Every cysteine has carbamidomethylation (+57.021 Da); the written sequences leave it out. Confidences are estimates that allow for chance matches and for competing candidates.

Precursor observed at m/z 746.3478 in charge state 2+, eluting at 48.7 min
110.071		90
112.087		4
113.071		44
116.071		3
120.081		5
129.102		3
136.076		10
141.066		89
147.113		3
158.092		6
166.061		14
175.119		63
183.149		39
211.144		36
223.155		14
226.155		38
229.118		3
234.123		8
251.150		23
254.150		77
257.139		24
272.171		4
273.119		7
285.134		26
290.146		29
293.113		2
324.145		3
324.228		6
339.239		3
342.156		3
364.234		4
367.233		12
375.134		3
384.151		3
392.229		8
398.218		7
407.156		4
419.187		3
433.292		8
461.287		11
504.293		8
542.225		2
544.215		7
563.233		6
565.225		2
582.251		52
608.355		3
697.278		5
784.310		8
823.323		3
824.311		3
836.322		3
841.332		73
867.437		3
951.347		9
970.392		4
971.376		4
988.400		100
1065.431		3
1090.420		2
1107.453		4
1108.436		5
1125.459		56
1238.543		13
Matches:
#1 [+43.0058]-PIIHFGSDYEDR - 0.99
PTMs: carbamylation on the N-terminus
Matched intensity: 83%
Backbone bonds with an ion: 11 of 11
From protein: Major prion protein (PRNP, P04156)
Precursor neutral mass: 1490.681 Da
Order not fixed by the main ion series: none
Peak identities:
  110.071 Imm-H
  112.087 Imm-R-NH3
  113.071 a1+
  120.081 Imm-F
  136.076 Imm-Y
  141.066 b1+
  158.092 y1-NH3+
  175.119 y1+
  223.155 internal-IH-CO
  226.155 a2+
  251.150 internal-IH
  254.150 b2+
  257.139 internal-HF-CO
  273.119 y2-NH3+
  285.134 internal-HF
  290.146 y2+
  293.113 internal-YE
  339.239 a3+
  342.156 internal-HFG
  364.234 internal-IIH
  367.233 b3+
  398.218 internal-IHF
  407.156 internal-FGSD
  419.187 y3+
  504.293 b4+
  563.233 y9++
  565.225 y4-NH3+
  582.251 y4+
  697.278 y5+
  784.310 y6+
  823.323 y7-H2O+
  824.311 y7-NH3+
  841.332 y7+
  970.392 y8-H2O+
  971.376 y8-NH3+
  988.400 y8+
  1107.453 y9-H2O+
  1108.436 y9-NH3+
  1125.459 y9+
  1238.543 y10+

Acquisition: The sample material stems from Homo sapiens. Conditions of this sample: clinical group: histologically normal; time: adult; material: CD4+ T cells; extract: basic reversed-phase peptide fractionation; method: basic reversed-phase fractionation, LTQ Orbitrap Velos; fraction: 08. Digestion enzyme: trypsin. For these spectra the fragmentation method was HCD.